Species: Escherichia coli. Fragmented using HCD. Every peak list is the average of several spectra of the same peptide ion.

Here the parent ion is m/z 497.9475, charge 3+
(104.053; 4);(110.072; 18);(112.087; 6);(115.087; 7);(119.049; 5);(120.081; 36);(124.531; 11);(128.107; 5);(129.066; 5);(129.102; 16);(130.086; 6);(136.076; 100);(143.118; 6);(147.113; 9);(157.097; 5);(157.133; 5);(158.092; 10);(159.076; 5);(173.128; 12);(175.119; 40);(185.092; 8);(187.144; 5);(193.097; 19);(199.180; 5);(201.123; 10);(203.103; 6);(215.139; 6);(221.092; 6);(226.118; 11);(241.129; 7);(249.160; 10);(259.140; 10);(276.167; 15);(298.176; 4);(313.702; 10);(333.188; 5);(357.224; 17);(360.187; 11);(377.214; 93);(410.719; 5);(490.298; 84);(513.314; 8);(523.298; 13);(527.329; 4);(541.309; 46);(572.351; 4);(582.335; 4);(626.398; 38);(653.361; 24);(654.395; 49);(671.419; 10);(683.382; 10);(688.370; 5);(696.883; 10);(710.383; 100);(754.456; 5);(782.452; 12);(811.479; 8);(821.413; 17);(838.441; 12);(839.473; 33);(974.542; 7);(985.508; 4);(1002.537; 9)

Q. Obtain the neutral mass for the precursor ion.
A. 1490.821 Da, calculated as (m/z − 1.00728) × 3.

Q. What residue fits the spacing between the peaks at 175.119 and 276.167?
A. Spacing 101.048 -> threonine (T), residue mass 101.048.

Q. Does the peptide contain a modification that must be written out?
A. No, none.

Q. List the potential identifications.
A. VTRPSLQGYITTR 99%

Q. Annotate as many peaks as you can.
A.
mz,ion
112.087,Imm-R-NH3
136.076,Imm-Y
157.097,int. PS-CO
158.092,y1-NH3
173.128,a2
175.119,y1
185.092,int. PS
187.144,int. IT-CO
193.097,int. GY-CO
201.123,b2
203.103,int. TT
215.139,int. IT
221.092,int. GY
259.140,y2-NH3
276.167,y2
298.176,int. PSL
357.224,b3
360.187,y3-NH3
377.214,y3
410.719,y7-H2O++
490.298,y4
513.314,a5
523.298,b5-H2O
541.309,b5
626.398,a6
653.361,y5
654.395,b6
688.370,y12-NH3++
696.883,y12++
710.383,y6
754.456,a7
782.452,b7
811.479,a8
821.413,y7-NH3
838.441,y7
839.473,b8
974.542,a9
985.508,b9-NH3
1002.537,b9

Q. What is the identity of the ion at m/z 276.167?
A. m/z 276.167, ion y2, the last 2 residues (TR), charge 1+.

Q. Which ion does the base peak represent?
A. Identity of m/z 710.383: y6 - the last 6 residues (GYITTR), charge 1+.

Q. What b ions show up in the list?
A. b2, b3, b5, b6, b7, b8 and b9.